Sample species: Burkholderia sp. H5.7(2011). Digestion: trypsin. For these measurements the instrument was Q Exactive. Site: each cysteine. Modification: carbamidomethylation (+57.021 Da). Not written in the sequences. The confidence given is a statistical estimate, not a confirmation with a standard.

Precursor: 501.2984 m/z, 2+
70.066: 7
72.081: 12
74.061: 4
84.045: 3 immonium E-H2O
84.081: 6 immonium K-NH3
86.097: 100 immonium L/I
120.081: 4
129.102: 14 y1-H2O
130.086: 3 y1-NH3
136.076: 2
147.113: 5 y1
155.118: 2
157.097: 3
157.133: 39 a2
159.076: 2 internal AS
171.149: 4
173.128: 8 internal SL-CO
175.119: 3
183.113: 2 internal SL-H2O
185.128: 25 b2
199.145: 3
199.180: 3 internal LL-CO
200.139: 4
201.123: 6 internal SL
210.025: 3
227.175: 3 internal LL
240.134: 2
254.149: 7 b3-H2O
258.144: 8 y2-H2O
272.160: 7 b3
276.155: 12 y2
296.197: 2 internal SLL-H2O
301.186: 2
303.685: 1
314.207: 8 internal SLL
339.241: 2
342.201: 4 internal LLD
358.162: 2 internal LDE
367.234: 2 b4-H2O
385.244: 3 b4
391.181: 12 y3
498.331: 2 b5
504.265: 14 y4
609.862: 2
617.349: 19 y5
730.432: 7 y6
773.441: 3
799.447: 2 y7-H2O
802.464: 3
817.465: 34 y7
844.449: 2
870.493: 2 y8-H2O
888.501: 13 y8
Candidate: LASLLLDEK, confident, 99%
Chemical formula: C45H80N10O15
Monoisotopic mass: 1000.5805 Da
Error: +1.8 ppm
Explained intensity: 85%
Bond coverage: 8 of 8
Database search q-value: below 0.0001
Precursor neutral mass: 1000.582 Da